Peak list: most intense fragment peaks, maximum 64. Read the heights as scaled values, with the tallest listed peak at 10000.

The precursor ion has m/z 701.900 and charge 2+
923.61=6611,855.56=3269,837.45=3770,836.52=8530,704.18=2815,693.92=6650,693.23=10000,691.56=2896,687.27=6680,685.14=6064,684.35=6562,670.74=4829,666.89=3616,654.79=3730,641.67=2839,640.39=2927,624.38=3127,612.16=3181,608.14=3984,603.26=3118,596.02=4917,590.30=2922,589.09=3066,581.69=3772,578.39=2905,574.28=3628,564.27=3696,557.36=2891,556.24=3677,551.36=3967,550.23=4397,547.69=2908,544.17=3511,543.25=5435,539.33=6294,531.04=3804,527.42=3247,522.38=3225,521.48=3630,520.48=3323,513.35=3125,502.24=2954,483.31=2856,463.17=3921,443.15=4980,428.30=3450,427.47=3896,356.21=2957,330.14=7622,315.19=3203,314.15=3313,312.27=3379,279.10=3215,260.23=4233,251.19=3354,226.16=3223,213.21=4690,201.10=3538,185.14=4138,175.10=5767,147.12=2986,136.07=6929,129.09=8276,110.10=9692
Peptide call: VLLHSPGRPSSPR
Certainty: confident
Close rivals: none
Molecular formula: C61H103N21O17; Explained intensity: 24%; Taxon: Mus musculus; Precursor neutral mass: 1401.785 Da
Interpreted peaks:
923.61=6611 <?>,855.56=3269 <?>,837.45=3770 <?>,836.52=8530 <?>,704.18=2815 <b7>,693.92=6650 <?>,693.23=10000 <precursor-H2O++>,691.56=2896 <?>,687.27=6680 <?>,685.14=6064 <?>,684.35=6562 <?>,670.74=4829 <?>,666.89=3616 <?>,654.79=3730 <?>,641.67=2839 <?>,640.39=2927 <?>,624.38=3127 <?>,612.16=3181 <?>,608.14=3984 <?>,603.26=3118 <?>,596.02=4917 <y11++>,590.30=2922 <?>,589.09=3066 <?>,581.69=3772 <?>,578.39=2905 <?>,574.28=3628 <?>,564.27=3696 <?>,557.36=2891 <?>,556.24=3677 <?>,551.36=3967 <?>,550.23=4397 <b5>,547.69=2908 <?>,544.17=3511 <?>,543.25=5435 <y5>,539.33=6294 <y10++>,531.04=3804 <?>,527.42=3247 <?>,522.38=3225 <?>,521.48=3630 <?>,520.48=3323 <?>,513.35=3125 <?>,502.24=2954 <?>,483.31=2856 <?>,463.17=3921 <b4>,443.15=4980 <?>,428.30=3450 <?>,427.47=3896 <y8++>,356.21=2957 <?>,330.14=7622 <?>,315.19=3203 <?>,314.15=3313 <?>,312.27=3379 <?>,279.10=3215 <?>,260.23=4233 <?>,251.19=3354 <?>,226.16=3223 <?>,213.21=4690 <b2>,201.10=3538 <?>,185.14=4138 <a2>,175.10=5767 <y1>,147.12=2986 <?>,136.07=6929 <?>,129.09=8276 <?>,110.10=9692 <immonium H>

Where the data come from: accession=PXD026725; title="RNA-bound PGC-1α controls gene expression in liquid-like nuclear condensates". Material from Mus musculus was analysed. Digestion of the proteins employed trypsin. Fragment m/z values are accurate only to about 0.5.